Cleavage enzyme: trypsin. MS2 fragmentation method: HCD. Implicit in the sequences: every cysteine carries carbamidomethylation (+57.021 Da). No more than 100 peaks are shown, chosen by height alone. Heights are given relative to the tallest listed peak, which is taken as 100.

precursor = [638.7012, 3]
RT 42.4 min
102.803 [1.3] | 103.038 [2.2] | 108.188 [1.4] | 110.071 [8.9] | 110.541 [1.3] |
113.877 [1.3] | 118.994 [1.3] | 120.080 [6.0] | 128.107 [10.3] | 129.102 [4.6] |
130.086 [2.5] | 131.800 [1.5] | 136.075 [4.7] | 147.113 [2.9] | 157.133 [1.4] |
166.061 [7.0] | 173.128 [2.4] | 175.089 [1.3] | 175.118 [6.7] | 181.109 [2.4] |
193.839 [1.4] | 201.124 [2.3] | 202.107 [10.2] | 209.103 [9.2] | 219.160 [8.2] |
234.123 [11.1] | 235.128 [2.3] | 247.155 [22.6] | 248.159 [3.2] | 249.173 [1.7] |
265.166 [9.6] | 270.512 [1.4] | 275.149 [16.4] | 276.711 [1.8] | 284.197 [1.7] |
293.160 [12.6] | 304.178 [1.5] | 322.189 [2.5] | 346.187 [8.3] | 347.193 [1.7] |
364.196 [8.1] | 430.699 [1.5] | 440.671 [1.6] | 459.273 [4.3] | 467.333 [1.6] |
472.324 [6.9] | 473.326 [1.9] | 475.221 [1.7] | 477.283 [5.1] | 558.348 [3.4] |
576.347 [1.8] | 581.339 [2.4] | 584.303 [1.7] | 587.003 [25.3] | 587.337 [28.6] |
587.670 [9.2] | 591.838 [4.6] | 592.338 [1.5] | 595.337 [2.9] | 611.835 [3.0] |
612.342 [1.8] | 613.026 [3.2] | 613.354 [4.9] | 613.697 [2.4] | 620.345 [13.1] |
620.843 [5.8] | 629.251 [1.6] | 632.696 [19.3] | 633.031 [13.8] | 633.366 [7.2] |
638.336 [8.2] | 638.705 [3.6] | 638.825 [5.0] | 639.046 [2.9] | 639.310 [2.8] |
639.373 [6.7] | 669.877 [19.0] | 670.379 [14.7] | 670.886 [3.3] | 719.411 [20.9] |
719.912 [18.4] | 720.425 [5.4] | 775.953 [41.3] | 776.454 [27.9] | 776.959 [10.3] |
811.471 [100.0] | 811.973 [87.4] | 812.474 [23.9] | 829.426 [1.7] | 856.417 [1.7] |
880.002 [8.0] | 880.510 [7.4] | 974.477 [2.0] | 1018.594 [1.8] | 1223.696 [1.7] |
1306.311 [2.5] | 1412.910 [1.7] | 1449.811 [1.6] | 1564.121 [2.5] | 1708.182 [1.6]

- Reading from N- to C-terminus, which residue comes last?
  R, arginine.

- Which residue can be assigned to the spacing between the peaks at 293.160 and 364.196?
  Measured gap 71.036 versus residue mass 71.037: a match to alanine (A).

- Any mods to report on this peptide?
  Yes. Present: acetylation on the N-terminus.

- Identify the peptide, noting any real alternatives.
  [+42.0106]-LHALVVGPGLGRDDALLR
Conf.: 99%

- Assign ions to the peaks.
  y1 175.118, y4 472.324, y11++ 591.838, y12++ 620.345, y13++ 669.877, y14++ 719.411, y15++ 775.953, y16++ 811.471, y17++ 880.002, y17+++ 587.003, b2 293.160, b3 364.196, b4 477.283, b5 576.347, y12-NH3++ 611.835, b2-H2O 275.149, b3-H2O 346.187, b4-H2O 459.273, a1 128.107, a2 265.166, prec-H2O+++ 632.696, prec+++ 638.705, int HA-CO 181.109, int HA 209.103, int ALV 284.197, int HAL 322.189, immonium H 110.071, b3-H2O isotope 347.193, y4 isotope 473.326, y17+++ isotope 587.337, y17+++ 2nd isotope 587.670, y11++ isotope 592.338, y12++ isotope 620.843, prec-H2O+++ isotope 633.031, prec-H2O+++ 2nd isotope 633.366, prec+++ isotope 639.046, y13++ isotope 670.379, y13++ 2nd isotope 670.886, y14++ isotope 719.912, y15++ isotope 776.454, y15++ 2nd isotope 776.959, y16++ isotope 811.973, y16++ 2nd isotope 812.474, y17++ isotope 880.510